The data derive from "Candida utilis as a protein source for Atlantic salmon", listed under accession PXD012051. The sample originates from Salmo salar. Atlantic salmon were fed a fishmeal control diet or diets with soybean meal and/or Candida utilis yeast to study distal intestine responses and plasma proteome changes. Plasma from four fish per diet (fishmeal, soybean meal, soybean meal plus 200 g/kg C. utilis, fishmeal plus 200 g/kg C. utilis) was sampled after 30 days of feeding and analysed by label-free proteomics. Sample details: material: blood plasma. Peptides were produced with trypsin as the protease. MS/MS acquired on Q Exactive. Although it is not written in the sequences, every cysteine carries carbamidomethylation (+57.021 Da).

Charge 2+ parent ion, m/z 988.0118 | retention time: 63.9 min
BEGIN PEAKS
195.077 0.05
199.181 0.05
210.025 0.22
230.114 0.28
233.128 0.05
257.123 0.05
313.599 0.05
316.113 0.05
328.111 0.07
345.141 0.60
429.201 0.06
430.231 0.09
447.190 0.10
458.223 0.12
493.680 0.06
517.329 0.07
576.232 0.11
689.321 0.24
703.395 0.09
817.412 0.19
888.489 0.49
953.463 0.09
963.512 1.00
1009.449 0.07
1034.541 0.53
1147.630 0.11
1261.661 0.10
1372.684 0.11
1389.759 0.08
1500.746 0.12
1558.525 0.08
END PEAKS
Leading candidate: TQDLQQNLAPYGEELKK 99%
Theoretical neutral mass: 1974.0058 Da
Explained intensity: 67%
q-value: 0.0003
Source protein: Apolipoprotein A-IV (APOA4, B5XCQ3)
Protein positions: 215-231
Measured neutral mass: 1974.009 Da
Residues whose order the peaks leave open: T1-Q2, P10-Y11, G12-E13, E14-K17
Assigned peaks: 230.114: b2 | 257.123: int(QQ) | 316.113: int(GEE) | 328.111: b3-NH3 | 345.141: b3 | 430.231: a4 | 458.223: b4 | 517.329: y4 | 576.232: int(PYGEE) | 703.395: y6 | 963.512: y8 | 1034.541: y9 | 1147.630: y10 | 1261.661: y11 | 1372.684: y12-NH3 | 1389.759: y12 | 1500.746: y13-NH3